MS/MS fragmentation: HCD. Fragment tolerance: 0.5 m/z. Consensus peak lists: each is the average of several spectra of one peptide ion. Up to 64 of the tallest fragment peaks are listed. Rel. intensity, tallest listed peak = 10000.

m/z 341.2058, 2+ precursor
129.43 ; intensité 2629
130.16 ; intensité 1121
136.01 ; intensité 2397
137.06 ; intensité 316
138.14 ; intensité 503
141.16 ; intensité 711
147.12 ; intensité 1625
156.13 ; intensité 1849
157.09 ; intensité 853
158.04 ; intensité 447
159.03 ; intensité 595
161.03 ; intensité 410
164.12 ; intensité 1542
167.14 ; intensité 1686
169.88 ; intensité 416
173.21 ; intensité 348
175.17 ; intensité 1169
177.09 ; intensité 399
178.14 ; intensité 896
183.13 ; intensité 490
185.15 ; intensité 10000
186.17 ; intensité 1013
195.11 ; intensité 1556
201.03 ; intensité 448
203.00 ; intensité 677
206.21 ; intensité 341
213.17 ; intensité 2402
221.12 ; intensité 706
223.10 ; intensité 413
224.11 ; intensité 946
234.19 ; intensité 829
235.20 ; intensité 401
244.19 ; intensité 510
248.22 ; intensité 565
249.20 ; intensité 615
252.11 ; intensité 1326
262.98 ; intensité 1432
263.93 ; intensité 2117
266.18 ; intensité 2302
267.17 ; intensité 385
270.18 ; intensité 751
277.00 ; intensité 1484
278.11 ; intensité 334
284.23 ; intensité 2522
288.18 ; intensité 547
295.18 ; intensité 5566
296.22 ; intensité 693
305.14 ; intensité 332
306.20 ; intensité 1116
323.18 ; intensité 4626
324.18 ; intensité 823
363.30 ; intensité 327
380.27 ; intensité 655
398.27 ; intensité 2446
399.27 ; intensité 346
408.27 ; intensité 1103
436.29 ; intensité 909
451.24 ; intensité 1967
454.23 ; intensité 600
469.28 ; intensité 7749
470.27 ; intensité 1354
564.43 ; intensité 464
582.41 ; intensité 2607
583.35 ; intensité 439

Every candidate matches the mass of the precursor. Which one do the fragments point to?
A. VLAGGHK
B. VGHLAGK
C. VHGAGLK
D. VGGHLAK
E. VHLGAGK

VLAGGHK, option A. Totals of matched b and y ions: 7 for A, 5 for B, 5 for C, 5 for D and 3 for E.

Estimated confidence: 98%
Explained peaks:
a2	185.15
y5	469.28
y3-H2O	323.18
y6	582.41
y2 or b3	284.23
y4 or b5	398.27
b2	213.17
b3-H2O or y2-H2O	266.18
y1	147.12
b2-H2O	195.11
y5+i	470.27
y1-NH3	130.16
y6+i	583.35